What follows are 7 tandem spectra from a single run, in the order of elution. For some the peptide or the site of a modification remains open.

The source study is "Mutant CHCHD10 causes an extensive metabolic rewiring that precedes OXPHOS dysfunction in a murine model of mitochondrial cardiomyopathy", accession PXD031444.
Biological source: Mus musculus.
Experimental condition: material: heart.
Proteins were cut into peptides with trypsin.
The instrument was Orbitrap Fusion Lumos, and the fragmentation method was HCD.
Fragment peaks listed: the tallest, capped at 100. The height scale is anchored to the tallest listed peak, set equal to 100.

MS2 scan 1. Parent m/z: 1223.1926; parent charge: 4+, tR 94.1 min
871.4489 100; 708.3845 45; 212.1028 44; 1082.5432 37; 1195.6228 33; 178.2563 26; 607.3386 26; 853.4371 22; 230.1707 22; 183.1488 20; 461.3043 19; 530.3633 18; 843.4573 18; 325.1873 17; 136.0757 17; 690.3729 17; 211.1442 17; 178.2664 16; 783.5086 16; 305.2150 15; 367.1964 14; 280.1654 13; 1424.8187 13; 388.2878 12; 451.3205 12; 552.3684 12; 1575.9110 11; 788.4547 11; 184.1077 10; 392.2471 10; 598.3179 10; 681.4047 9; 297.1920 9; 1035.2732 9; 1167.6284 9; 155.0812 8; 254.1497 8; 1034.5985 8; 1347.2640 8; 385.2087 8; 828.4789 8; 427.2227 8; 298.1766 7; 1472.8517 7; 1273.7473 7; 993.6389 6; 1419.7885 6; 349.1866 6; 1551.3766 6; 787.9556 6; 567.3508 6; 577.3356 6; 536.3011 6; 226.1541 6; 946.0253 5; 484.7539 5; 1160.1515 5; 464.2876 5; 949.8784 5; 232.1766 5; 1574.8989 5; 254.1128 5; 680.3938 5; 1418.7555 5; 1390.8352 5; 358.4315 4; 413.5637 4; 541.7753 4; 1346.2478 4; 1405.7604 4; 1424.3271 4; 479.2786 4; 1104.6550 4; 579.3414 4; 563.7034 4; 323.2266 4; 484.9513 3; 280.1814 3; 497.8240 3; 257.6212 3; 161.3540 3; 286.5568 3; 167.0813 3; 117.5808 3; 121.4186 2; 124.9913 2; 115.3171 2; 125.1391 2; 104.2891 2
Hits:
  (tmtpro)-SSGATYPNIPLSSPLPGVPK(tmtpro)PIFATVDGQEK(tmtpro)FETK(tmtpro)	90%
Monoisotopic mass: 4888.7373 Da
Bonds covered: 16 of 34
Order taken from the database: P7-N8, P10-L11, S12-V18, P19-T25, V26-D27, G28-K31
Ions assigned: imm Y (136.08) | internal PGV (254.15) | internal PLS-18 (280.17) | internal PLS (298.18) | cleaved tag (305.22) | internal PNI (325.19) | internal PLSS (385.21) | b1 (392.25) | y1 (451.32) | internal PLPGV (464.29) | b2 (479.28) | b3 (536.30) | y2 (552.37) | a4 (579.34) | b4 (607.34) | a5 (680.39) | y3 (681.40) | b5-18 (690.37) | b5 (708.38) | internal PGVPK(tmtpro) (783.51) | y8^2 (787.96) | y8^2 isotope (788.45) | y4 (828.48) | a6 (843.46) | b6-18 (853.44) | b6 (871.45) | y17^3 (949.88) | b8 (1082.54) | a9 (1167.63) | b9 (1195.62) | b11 (1405.76) | y17^2 (1424.33) | y17^2 isotope (1424.82) | b25^2 (1551.38) | y8 (1574.90)

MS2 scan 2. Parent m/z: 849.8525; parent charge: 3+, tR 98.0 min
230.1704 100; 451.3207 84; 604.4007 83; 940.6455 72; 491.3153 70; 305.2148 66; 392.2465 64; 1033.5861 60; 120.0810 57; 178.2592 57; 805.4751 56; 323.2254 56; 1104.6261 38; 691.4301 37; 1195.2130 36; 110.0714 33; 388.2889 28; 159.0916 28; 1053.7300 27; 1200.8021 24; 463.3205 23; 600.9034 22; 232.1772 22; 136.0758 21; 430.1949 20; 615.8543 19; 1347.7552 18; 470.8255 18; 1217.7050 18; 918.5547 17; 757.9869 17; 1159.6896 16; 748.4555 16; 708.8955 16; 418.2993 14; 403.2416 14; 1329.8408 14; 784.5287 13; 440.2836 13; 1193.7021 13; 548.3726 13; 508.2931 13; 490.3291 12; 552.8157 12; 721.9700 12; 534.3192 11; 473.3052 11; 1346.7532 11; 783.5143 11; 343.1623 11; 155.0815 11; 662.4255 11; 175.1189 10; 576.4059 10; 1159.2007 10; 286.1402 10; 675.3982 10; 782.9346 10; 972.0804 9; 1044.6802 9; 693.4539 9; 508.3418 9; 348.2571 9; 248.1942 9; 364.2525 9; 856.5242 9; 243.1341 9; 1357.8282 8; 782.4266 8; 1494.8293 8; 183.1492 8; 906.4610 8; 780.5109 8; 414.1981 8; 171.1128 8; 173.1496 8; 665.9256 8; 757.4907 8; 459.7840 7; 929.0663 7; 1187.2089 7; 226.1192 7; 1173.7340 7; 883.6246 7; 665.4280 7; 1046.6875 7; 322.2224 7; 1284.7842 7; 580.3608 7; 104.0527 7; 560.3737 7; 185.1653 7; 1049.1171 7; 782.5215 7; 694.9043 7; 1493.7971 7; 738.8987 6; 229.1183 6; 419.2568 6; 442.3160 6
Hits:
  (tmtpro)-SVISGGLDALEFIGK(tmtpro)K(tmtpro) with an M+1 precursor	99%
Monoisotopic mass: 2545.5301 Da
Bonds covered: 15 of 15
Order taken from the database: none
Ions assigned: imm F (120.08) | internal GL (171.11) | internal LD (229.12) | internal LE (243.13) | internal GLD (286.14) | cleaved tag (305.21) | internal GGLD (343.16) | a1 (364.25) | b1 (392.25) | y2^2 (442.32) | y1 (451.32) | a2 (463.32) | y3^2 (470.83) | b2-18 (473.31) | internal GK(tmtpro) (490.33) | b2 (491.32) | a3 (576.41) | y5^2 (600.90) | b3 (604.40) | y6^2 (665.43) | y6^2 isotope (665.93) | b4 (691.43) | y7^2 (721.97) | b5 (748.46) | y8^2 (757.49) | y8^2 isotope (757.99) | b6 (805.48) | y2 (883.62) | b7 (918.55) | y3 (940.65) | y13^2 (972.08) | b8 (1033.59) | y4 (1053.73) | b9 (1104.63) | y5 (1200.80) | b10 (1217.71) | y6 (1329.84) | b11 (1346.75) | b11 isotope (1347.76)

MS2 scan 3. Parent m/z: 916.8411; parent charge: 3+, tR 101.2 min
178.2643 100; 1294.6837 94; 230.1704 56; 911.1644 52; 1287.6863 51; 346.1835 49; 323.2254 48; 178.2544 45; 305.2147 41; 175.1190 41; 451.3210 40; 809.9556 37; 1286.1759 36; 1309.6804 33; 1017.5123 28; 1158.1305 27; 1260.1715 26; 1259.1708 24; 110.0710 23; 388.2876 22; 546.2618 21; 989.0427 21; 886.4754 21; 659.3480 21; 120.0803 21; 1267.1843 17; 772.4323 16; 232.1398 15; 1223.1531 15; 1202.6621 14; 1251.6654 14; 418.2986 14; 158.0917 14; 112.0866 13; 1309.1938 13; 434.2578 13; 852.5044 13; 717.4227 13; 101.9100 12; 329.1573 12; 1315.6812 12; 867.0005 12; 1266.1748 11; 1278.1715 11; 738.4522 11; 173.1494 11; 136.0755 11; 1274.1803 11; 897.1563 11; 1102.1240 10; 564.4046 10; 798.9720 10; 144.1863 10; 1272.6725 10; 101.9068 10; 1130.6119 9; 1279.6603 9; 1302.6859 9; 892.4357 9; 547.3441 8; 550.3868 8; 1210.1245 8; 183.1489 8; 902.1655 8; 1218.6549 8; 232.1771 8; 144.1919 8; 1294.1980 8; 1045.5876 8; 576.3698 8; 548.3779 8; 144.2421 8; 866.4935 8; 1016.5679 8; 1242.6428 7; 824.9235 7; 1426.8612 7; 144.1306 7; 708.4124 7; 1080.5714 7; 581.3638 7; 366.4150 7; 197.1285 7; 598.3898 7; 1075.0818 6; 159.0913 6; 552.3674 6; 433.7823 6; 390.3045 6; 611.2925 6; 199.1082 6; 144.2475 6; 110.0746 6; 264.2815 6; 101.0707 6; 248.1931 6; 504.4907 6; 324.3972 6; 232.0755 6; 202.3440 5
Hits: no confident match

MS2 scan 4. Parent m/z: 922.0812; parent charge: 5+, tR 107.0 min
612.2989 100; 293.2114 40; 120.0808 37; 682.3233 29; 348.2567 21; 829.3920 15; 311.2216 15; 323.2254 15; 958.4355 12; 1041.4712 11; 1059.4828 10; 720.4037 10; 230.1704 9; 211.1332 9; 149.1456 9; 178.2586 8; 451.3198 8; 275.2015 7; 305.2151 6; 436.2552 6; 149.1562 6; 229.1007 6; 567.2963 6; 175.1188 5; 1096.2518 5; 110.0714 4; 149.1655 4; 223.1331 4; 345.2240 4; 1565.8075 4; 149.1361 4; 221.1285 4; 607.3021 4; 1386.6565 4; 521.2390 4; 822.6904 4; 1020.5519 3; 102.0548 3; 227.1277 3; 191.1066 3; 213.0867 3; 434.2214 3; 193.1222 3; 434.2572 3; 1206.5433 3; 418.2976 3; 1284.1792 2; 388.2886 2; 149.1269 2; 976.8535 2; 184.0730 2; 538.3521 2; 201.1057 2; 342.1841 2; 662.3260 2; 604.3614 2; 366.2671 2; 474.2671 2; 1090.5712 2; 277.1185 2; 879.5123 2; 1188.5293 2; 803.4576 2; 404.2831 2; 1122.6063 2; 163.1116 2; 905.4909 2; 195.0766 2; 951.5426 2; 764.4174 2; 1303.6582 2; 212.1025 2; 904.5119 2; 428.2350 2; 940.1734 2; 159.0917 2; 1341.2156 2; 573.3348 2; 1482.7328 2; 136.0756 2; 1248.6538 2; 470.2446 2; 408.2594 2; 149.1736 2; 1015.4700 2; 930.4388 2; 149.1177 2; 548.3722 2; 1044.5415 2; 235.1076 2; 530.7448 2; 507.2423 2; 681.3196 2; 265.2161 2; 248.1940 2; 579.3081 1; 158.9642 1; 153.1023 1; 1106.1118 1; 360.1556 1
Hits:
  (tmtpro)-MMDFETFLPMLQHISK(tmtpro)NK(tmtpro)DTGTYEDFVEGLR with an M+1 precursor	90%
Monoisotopic mass: 4604.3575 Da
Bonds covered: 15 of 30
Order taken from the database: P9-I14, S15-D19, T20-D25, G29-L30
Ions assigned: imm E (102.05) | imm H (110.07) | imm F (120.08) | imm Y (136.08) | y1 (175.12) | cleaved tag (305.22) | internal LPM (342.18) | y3 (345.22) | a1 (408.26) | b1 (436.26) | internal PMLQ (470.24) | y4 (474.27) | b2 (567.30) | y5 (573.33) | internal PMLQH (607.30) | b3 (682.32) | y6 (720.40) | b4 (829.39) | a5 (930.44) | b5 (958.44) | b6-18 (1041.47) | b6 (1059.48) | y23^3 (1096.25) | b7-18 (1188.53) | b7 (1206.54) | y17^2 (1284.18) | y12 (1386.66)

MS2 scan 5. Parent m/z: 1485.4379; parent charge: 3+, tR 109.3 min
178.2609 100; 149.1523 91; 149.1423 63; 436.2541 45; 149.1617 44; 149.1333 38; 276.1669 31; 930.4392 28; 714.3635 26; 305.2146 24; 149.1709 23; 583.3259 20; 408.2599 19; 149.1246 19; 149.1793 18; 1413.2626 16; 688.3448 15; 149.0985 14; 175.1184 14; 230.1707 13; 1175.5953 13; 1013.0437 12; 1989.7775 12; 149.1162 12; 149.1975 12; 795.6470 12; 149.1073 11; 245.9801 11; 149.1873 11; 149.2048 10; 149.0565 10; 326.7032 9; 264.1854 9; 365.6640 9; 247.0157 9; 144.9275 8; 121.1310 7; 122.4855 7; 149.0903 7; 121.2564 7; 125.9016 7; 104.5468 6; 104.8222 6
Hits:
  (tmtpro)-MFMSELSGNVIDIC(cam)PVGALTSK(tmtpro)PYAFTARPWETR with an M+1 precursor	45%
  (tmtpro)-MFMSELSGN(deam)VIDIC(cam)PVGALTSK(tmtpro)PYAFTARPWETR	15%
  something else	40%
The extra dalton could be deamidation or an isotope peak.
Ions assigned under the best match: y1 (175.12) | y2 (276.17) | cleaved tag (305.21) | a1 (408.26) | b1 (436.25) | b2 (583.33) | y5 (688.34) | b3 (714.36) | b5 (930.44) | y22^2 (1413.26)

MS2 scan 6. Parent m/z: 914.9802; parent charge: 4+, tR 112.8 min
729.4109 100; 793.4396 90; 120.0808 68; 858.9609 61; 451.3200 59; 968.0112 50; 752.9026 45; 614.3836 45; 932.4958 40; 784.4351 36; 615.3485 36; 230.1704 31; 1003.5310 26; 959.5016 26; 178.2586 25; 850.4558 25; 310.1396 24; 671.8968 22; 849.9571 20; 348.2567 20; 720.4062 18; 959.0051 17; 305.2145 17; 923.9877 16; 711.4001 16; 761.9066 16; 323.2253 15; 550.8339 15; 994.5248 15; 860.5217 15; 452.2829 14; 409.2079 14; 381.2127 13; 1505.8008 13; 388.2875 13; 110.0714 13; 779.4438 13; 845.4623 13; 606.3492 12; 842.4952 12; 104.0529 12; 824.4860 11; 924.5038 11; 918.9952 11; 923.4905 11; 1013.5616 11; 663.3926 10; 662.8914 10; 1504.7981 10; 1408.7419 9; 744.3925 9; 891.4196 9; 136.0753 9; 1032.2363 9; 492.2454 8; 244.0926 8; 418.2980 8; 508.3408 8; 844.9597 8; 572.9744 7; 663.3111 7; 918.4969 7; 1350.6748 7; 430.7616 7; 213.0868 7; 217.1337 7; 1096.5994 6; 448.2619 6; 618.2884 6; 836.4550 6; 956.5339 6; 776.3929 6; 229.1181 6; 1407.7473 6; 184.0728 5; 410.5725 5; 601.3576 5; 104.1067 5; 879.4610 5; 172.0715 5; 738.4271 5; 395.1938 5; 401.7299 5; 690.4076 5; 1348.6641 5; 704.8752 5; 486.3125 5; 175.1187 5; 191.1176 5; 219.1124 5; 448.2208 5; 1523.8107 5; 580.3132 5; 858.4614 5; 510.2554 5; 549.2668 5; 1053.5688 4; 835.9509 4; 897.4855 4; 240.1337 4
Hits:
  (tmtpro)-FSK(tmtpro)EEIDQMFAAFPPDVT(-h2o)GNLDYK(tmtpro)	40%
  (tmtpro)-FSK(tmtpro)EE(-h2o)IDQMFAAFPPDVTGNLDYK(tmtpro)	15%
  (tmtpro)-FSK(tmtpro)EEID(-h2o)QMFAAFPPDVTGNLDYK(tmtpro)	15%
  (tmtpro)-FSK(tmtpro)EEIDQMFAAFPPD(-h2o)VTGNLDYK(tmtpro)	15%
  something else	15%
Positional isomers that this scan does not fully resolve.
Ions assigned under the best match: imm M (104.05) | imm F (120.08) | imm Y (136.08) | internal GN (172.07) | internal FA-28 (191.12) | internal PD (213.09) | internal FA (219.11) | internal ID (229.12) | internal VT(-h2o)G (240.13) | internal DQ (244.09) | cleaved tag (305.21) | internal PPD (310.14) | internal PDVT(-h2o) (395.19) | internal PPDV (409.21) | y1 (451.32) | b1 (452.28) | b3^2 (486.31) | internal PPDVT(-h2o) (492.25) | internal PPDVT(-h2o)G (549.27) | b4^2 (550.83) | b5-18^2 (606.35) | y2 (614.38) | b6-18^2 (662.89) | b6-18^2 isotope (663.39) | b6^2 (671.90) | y3-18 (711.40) | b7-18^2 (720.41) | y3 (729.41) | y11-17^2 (744.39) | y11^2 (752.90) | b8-18^2 (784.44) | b8^2 (793.44) | y4-18 (824.49) | y4 (842.50) | b9-18^2 (849.96) | b9-18^2 isotope (850.46) | b9^2 (858.96) | b10-18^2 (923.49) | b10-17^2 (923.99) | b10^2 (932.50) | y5 (956.53) | b11-18^2 (959.01) | b11-17^2 (959.50) | b11^2 (968.01) | b12-18^2 (994.52) | b12^2 (1003.53) | y6 (1013.56) | y7 (1096.60) | y10 (1407.75) | y10 isotope (1408.74) | y11 (1504.80) | y11 isotope (1505.80)

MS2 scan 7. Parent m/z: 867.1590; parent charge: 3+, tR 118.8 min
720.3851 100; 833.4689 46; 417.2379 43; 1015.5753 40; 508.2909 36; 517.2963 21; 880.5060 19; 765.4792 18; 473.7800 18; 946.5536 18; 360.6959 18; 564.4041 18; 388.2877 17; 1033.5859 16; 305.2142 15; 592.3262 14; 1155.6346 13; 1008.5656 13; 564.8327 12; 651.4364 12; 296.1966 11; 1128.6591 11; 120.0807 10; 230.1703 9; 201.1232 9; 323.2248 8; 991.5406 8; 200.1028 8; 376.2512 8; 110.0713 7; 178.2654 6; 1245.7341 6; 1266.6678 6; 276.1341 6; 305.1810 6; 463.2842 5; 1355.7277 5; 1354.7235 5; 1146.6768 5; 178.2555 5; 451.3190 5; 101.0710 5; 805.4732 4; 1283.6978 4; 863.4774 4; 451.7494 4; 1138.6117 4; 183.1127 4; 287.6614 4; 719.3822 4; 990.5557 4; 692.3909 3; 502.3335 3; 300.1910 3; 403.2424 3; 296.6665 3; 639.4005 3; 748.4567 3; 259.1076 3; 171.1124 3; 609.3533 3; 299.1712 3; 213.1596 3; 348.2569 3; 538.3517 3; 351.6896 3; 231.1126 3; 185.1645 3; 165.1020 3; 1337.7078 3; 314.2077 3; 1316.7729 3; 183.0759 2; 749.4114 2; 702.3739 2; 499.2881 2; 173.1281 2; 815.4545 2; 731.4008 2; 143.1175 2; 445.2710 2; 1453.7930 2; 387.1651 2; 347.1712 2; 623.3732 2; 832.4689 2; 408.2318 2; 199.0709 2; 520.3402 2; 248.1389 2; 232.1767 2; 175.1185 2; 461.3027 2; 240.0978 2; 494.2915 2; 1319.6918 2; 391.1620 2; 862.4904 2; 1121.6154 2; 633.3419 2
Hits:
  (tmtpro)-ASEQILSLVAQFQN(deam)NSK(tmtpro)L	95%
Monoisotopic mass: 2598.4514 Da
Bonds covered: 16 of 17
Order taken from the database: K17-L18
Ions assigned: imm Q (101.07) | imm F (120.08) | internal VA-28 (143.12) | internal VA (171.11) | internal LS-28 (173.13) | internal LS-18 (183.11) | internal LV-28 (185.16) | internal AQ (200.10) | internal LS (201.12) | internal LV (213.16) | internal QF-28 (248.14) | internal QF (276.13) | internal ILS-18 (296.20) | internal VAQ (299.17) | internal SLV (300.19) | cleaved tag (305.21) | internal ILS (314.21) | internal AQF (347.17) | a1 (348.26) | b1 (376.25) | internal FQN(deam) (391.16) | b2-18 (445.27) | b2 (463.28) | internal SK(tmtpro)-18 (502.33) | internal SK(tmtpro) (520.34) | y2 (564.40) | b3 (592.33) | y8-18^2 (633.34) | y3 (651.44) | a4 (692.39) | b4-18 (702.37) | b4 (720.39) | y4-17 (748.46) | internal N(deam)NSK(tmtpro) (749.41) | y4 (765.48) | a5 (805.47) | b5-18 (815.45) | b5 (833.47) | y5-18 (862.49) | y5-17 (863.48) | y5 (880.51) | b6 (946.55) | y6-18 (990.56) | y6-17 (991.54) | y6 (1008.57) | b7-18 (1015.58) | b7 (1033.59) | b8-18 (1128.66) | y7-17 (1138.61) | b8 (1146.68) | y7 (1155.63) | b9 (1245.73) | y8-17 (1266.67) | y8 (1283.70) | b10 (1316.77) | y9-17 (1337.71) | y9 (1354.72) | y9 isotope (1355.73) | y10 (1453.79)